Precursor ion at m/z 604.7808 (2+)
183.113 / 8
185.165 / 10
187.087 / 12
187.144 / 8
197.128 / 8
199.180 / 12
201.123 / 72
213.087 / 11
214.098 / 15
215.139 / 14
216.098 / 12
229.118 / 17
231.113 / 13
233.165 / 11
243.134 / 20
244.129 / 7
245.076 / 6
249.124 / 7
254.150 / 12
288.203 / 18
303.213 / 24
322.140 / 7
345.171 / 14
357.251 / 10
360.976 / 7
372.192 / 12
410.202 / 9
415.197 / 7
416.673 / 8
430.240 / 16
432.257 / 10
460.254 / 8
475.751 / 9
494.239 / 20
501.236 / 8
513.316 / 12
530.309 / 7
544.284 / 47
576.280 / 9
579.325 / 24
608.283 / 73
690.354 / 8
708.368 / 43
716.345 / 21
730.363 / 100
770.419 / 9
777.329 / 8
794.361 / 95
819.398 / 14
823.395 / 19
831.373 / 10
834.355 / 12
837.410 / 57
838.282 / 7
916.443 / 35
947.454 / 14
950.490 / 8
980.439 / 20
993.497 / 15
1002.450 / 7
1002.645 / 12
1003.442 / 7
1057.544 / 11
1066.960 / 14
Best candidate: DLWWNAM(ox)TR
Match probability: 99%
Theoretical neutral mass: 1207.5444 Da
Matched intensity: 43%
Bond coverage: 4 of 8
Organism: Chlorobaculum tepidum
Measured neutral mass: 1207.547 Da
Order taken from the database: D1-L2, A6-R9
Peak identities: 730.363 [y6-CH4SO] | 794.361 [y6] | 608.283 [y5] | 201.123 [a2] | 544.284 [y5-CH4SO] | 916.443 [y7-CH4SO] | 494.239 [y4] | 980.439 [y7] | 229.118 [b2] | 430.240 [y4-CH4SO] | 777.329 [y6-NH3] | 415.197 [b3]

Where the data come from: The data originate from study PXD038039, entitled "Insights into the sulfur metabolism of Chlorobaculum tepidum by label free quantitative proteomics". Species: Chlorobaculum tepidum TLS. Sample conditions: material: whole cell lysate; time: 40 hours post incubation. Proteolysis was carried out with trypsin. The technique used to fragment the peptides was HCD.